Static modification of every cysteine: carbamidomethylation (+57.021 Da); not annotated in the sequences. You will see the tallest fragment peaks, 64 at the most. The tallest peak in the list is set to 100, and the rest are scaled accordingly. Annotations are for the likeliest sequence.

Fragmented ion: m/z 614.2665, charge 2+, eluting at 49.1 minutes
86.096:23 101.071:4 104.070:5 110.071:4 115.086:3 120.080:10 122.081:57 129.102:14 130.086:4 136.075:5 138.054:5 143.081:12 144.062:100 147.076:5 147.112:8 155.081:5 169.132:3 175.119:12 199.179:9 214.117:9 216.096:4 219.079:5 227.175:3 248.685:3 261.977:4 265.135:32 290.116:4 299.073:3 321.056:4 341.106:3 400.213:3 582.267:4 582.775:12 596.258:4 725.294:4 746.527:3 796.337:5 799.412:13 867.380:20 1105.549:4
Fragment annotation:
- 86.096: imm(L/I)
- 101.071: imm(Q)
- 115.086: a2
- 143.081: b2
- 147.076: y1
- 214.117: b3
- 290.116: internal AAM[Oxidation]
- 341.106: y3
- 582.267: prec-CH4SO²⁺
- 596.258: y6
- 725.294: y7
- 796.337: y8
- 867.380: y9
Match: AAAM[Oxidation]AAELAADGQ with a sodium ion in place of a proton (+21.982 Da) (unlocalised)
Match probability: 90%
Also possible: none found
Measured neutral mass: 1226.518 Da

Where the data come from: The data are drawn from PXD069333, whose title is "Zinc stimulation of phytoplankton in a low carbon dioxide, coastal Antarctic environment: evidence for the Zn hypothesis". Recorded for this sample: organism: marine phytoplankton community (marine metagenome); material: seawater particulate biomass on GFF filter; setting: coastal Antarctic surface ocean, shipboard incubation; treatment: zinc. The enzyme used for digestion was trypsin. Instrument for these spectra: Orbitrap Fusion.